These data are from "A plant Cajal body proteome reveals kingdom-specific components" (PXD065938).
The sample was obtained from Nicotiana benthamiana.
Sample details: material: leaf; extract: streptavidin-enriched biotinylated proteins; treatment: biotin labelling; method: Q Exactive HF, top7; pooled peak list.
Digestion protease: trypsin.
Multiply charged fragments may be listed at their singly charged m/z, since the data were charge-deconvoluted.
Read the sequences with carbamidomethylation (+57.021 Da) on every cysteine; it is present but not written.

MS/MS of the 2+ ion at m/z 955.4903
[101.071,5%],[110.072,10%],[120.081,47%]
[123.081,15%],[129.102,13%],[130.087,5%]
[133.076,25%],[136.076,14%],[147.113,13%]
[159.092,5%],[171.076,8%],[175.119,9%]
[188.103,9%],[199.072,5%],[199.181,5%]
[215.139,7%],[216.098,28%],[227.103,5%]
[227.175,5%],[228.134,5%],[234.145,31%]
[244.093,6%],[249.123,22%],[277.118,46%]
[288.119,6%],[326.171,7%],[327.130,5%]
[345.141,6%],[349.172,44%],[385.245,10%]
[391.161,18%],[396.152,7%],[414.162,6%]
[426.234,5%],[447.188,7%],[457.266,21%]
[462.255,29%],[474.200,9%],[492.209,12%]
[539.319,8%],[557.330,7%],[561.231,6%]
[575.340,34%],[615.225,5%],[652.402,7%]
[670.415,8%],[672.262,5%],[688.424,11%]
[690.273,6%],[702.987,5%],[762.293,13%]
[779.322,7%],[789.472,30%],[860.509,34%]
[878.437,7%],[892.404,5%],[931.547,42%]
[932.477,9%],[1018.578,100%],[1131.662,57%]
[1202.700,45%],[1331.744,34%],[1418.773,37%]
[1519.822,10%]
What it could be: {"FENTSEALSAATLLIDSK": "very strong"}
PTMs: none
Elemental formula: C83H136N20O31
Calculated mass: 1908.9680 Da
Precursor mass error: -1.0 ppm
Matched intensity: 82%
Bond coverage: 16 of 17
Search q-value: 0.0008
Precursor neutral mass: 1908.966 Da
Stretches of unproven order: F1-E2
Matched peaks: 147.113 [y1+], 234.145 [y2+], 349.172 [y3+], 462.255 [y4+], 575.340 [y5+], 688.424 [y6+], 789.472 [y7+], 860.509 [y8+], 931.547 [y9+], 1018.578 [y10+], 1131.662 [y11+], 1202.700 [y12+], 1331.744 [y13+], 1418.773 [y14+], 1519.822 [y15+], 277.118 [b2+], 391.161 [b3+], 492.209 [b4+], 779.322 [b7+], 892.404 [b8+], 129.102 [y1-H2O+], 130.087 [y1-NH3+], 557.330 [y5-H2O+], 670.415 [y6-H2O+], 457.266 [y9-H2O++], 474.200 [b4-H2O+], 561.231 [b5-H2O+], 690.273 [b6-H2O+], 762.293 [b7-NH3+], 249.123 [a2+], 188.103 [internal NT-CO], 199.181 [internal LL-CO], 215.139 [internal TL], 216.098 [internal NT], 227.175 [internal LL], 244.093 [internal EN], 288.119 [internal SEA], 327.130 [internal ENT-H2O], 345.141 [internal ENT], 120.081 [imm F]